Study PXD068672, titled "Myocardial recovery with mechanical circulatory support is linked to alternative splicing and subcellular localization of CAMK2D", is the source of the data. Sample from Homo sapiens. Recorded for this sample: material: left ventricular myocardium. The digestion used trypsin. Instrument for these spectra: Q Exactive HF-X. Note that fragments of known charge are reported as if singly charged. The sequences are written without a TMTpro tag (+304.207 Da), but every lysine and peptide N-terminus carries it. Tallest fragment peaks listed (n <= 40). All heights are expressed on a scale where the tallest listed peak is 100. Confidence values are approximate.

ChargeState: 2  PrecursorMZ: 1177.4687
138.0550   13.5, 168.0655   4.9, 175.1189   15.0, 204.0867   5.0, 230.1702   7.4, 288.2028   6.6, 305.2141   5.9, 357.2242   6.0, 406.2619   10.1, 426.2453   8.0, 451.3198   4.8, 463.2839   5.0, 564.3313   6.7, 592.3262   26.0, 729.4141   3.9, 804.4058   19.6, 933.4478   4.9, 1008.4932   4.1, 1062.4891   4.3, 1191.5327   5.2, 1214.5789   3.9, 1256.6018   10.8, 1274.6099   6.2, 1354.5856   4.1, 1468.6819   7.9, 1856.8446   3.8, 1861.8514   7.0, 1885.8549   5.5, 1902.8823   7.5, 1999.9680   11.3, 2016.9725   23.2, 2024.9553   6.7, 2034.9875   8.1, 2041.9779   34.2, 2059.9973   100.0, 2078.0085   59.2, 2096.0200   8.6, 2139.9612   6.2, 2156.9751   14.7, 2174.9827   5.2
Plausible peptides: {"TGEPDEEEGT[Phospho]FRS[Phospho]S[Phospho]IR": "very likely"}
Explained intensity: 23%
Backbone bonds with an ion: 9 of 15
Taxon: Homo sapiens
Peaks accounted for:
mz,ion
592.3262,b3
804.4058,b5
175.1189,y1
406.2619,b1
564.3313,a3
288.2028,y2
357.2242,y3-H3PO4
305.2141,cleaved tag
1191.5327,b8
463.2839,b2
933.4478,b6
1062.4891,b7